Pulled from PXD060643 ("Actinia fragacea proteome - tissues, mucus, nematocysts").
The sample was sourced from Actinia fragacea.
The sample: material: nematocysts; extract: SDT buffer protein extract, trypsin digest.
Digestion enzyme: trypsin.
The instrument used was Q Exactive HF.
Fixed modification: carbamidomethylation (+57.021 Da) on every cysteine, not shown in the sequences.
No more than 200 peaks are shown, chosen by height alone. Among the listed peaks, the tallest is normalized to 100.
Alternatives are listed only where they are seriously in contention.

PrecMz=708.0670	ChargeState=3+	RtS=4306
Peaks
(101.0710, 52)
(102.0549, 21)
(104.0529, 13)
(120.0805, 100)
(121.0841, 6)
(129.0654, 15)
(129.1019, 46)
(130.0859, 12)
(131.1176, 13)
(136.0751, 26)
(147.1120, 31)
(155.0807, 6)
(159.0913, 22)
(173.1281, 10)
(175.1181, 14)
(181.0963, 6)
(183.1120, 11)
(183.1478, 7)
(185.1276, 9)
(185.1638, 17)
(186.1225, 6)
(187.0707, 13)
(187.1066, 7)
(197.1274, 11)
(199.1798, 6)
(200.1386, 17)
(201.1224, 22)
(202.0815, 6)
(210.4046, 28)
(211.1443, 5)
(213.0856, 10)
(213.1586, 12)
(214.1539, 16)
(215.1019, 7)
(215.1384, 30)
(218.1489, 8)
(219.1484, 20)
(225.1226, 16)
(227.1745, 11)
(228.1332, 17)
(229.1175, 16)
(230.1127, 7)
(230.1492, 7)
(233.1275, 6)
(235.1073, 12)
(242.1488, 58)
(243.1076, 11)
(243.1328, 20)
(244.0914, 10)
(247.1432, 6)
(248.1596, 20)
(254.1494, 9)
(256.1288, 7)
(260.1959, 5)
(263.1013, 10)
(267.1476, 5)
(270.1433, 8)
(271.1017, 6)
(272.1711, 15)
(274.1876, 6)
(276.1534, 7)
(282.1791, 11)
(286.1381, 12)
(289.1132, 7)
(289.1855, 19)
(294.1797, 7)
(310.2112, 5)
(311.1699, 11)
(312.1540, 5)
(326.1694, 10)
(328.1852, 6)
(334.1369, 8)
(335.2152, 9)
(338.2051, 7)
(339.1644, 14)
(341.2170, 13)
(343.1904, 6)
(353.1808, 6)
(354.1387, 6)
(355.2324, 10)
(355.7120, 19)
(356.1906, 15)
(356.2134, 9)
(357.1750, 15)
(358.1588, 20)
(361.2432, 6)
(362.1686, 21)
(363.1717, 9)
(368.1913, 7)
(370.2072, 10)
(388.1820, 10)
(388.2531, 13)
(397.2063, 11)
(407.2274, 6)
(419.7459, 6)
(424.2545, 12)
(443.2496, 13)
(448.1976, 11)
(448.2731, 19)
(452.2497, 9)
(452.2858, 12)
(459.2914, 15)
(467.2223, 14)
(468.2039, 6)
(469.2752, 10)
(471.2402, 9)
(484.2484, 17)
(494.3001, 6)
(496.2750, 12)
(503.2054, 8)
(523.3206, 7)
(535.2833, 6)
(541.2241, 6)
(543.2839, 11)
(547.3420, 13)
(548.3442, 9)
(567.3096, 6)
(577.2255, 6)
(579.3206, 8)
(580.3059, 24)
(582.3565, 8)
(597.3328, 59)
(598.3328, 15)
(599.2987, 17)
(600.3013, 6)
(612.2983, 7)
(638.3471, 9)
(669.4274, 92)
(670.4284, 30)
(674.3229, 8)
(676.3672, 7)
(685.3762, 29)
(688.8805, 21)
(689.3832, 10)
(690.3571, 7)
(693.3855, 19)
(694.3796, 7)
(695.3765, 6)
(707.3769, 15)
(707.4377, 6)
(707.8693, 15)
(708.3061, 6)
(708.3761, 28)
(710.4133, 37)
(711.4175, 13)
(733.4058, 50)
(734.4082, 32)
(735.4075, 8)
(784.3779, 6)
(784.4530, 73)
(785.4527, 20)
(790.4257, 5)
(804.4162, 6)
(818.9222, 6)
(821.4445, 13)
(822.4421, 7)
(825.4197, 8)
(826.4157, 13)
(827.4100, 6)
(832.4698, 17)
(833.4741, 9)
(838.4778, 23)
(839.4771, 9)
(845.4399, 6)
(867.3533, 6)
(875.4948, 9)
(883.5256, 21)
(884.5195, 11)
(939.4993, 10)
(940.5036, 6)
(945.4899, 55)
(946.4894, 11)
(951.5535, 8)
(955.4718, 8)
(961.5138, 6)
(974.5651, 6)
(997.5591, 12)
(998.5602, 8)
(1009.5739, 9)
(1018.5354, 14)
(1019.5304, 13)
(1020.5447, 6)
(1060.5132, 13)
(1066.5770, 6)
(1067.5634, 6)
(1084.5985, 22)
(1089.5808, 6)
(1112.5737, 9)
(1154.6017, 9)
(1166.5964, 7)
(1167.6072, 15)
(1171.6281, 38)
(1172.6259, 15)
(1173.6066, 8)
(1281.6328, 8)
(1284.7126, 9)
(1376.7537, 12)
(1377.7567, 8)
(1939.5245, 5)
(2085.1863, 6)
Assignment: LQQNLIQISSNVDPLAVAAK
Est. probability: 0.99
PTMs: none
Molecular formula: C93H160N26O30
Error: -0.1 ppm
Matched intensity: 40%
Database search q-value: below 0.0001
Neutral mass: 2121.179 Da
Residues whose order the peaks leave open: L1-Q2, P14-L15
Identified fragments: imm(Q) 101.0710, y1-H2O+ 129.1019, y1-NH3+ 130.0859, y1+ 147.1120, y2-H2O+ 200.1386, y2-NH3+ 201.1224, a2+ 214.1539, y2+ 218.1489, b2-NH3+ 225.1226, y5++ 230.1492, b2+ 242.1488, internal-SSN-H2O 271.1017, internal-PLA 282.1791, internal-SSN 289.1132, y3+ 289.1855, internal-VDP 312.1540, internal-DPL 326.1694, y7++ 335.2152, internal-NLI 341.2170, b3-NH3+ 353.1808, internal-LIQ 355.2324, internal-QNL 356.1906, b3+ 370.2072, internal-SSNV 388.1820, y4+ 388.2531, internal-DPLA 397.2063, internal-PLAVA 452.2858, y5+ 459.2914, b4-NH3+ 467.2223, internal-QNLI 469.2752, b4+ 484.2484, internal-PLAVAA 523.3206, b5-H2O+ 579.3206, b5-NH3+ 580.3059, b5+ 597.3328, b5+ isotope 598.3328, y7+ 669.4274, y7+ isotope 670.4284, b6-NH3+ 693.3855, b6+ 710.4133, b6+ isotope 711.4175, y8+ 784.4530, y8+ isotope 785.4527, b7-NH3+ 821.4445, b7-NH3+ isotope 822.4421, b7+ 838.4778, b7+ isotope 839.4771, y9+ 883.5256, b8+ 951.5535, y10+ 997.5591, y10+ isotope 998.5602, y11-H2O+ 1066.5770, y11-NH3+ 1067.5634, y11+ 1084.5985, y12-NH3+ 1154.6017, y12+ 1171.6281, y12+ isotope 1172.6259, y13+ 1284.7126